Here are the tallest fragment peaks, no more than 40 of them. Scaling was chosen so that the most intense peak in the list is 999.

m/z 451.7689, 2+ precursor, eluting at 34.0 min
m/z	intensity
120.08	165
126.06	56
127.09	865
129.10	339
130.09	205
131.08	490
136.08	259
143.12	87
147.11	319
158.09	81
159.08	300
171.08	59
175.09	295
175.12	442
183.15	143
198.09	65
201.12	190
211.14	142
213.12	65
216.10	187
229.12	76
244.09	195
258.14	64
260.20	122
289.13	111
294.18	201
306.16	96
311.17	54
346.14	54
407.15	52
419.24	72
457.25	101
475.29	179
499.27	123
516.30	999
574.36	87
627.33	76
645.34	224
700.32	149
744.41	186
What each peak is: y1 +K 147.11 | y2 +L 260.20 | y4 +SQ 475.29 | y5 +V 574.36 | b2 +QS 216.10 | y1-H2O 129.10 | y1-NH3 130.09 | b2-H2O 198.09 | b3-H2O 311.17
Possible sequences:
1. QSLVSQLK (confidence 75%)
2. QSIKVAEK (confidence 20%)
Another sequence also explains some of the peaks.
Looks chimeric with: SAVEPLMR (2+, m/z 451.74): b2 159.08 | y1 175.12 | b3 258.14 | y2 306.16 | y3 419.24 | y4 516.30 | y5 645.34 | y6 744.41

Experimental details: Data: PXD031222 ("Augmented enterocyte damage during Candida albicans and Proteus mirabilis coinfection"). The study's record names Candida albicans and Proteus mirabilis HI4320. Conditions of this sample: strain: HI4320; medium: KBM cell culture medium; treatment: none (unconditioned medium); time: 5 h. Enzymatic digestion was performed using trypsin. Data acquired on Q Exactive HF.